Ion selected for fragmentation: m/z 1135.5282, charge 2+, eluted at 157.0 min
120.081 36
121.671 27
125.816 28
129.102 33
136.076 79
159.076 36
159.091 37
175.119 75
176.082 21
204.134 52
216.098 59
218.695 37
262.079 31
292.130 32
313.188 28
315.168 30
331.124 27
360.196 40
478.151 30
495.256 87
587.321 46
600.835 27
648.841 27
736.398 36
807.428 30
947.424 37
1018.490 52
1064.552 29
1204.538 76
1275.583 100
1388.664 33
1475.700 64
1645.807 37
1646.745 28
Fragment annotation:
- 175.119: y_1 +R
- 360.196: y_3 +AN
- 587.321: y_5 +NL
- 947.424: y_8 +C[+57.0215]AE
- 1204.538: y_10 +WA
- 1275.583: y_11 +A
- 1388.664: y_12 +L
- 1475.700: y_13 +S
- 1645.807: y_15 +GL
- 159.076: b_2 +GT
- 136.076: Y immonium
- 159.091: W immonium
Best match: GTSTYDGLSLAWAC[+57.0215]AENLANR (firm, 99%)
PTMs: carbamidomethylation on C14; Formula: C96H148N28O34S; Calculated mass: 2269.0433 Da; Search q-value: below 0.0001; Protein: DNA mismatch repair protein MutS (mutS, B4F220); Taxon: Proteus mirabilis; Precursor neutral mass: 2269.042 Da; Order not shown by the fragments: G1-T2, S3-D6, G7-L8, W12-A13, C14-E16, N17-L18, A19-N20

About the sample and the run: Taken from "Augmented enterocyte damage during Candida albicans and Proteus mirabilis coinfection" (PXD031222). Species in the dataset: Candida albicans and Proteus mirabilis HI4320. Experimental condition: strain: HI4320; medium: KBM cell culture medium; treatment: none (unconditioned medium); time: 5 h. The proteins were cleaved with trypsin. The instrument used was Q Exactive HF.